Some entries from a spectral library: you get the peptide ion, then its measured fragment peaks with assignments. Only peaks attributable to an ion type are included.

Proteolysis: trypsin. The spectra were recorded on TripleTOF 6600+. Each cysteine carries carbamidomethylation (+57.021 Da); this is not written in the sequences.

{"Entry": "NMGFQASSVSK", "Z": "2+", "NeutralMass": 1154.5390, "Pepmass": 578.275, "msms": [[129.103, 3, "y1-H2O"], [218.096, 30, "a2"], [229.065, 3, "b2-NH3"], [234.146, 7, "y2"], [246.090, 28, "b2"], [303.111, 13, "b3"], [420.242, 4, "y4"], [450.181, 5, "b4"], [507.278, 7, "y5"], [569.773, 4, "prec-NH3^2"], [688.360, 2, "y7-H2O"], [689.342, 5, "y7-NH3"], [706.369, 29, "y7"], [853.440, 25, "y8"], [910.464, 100, "y9"], [1041.502, 5, "y10"]]}
Chance of being right: 0.99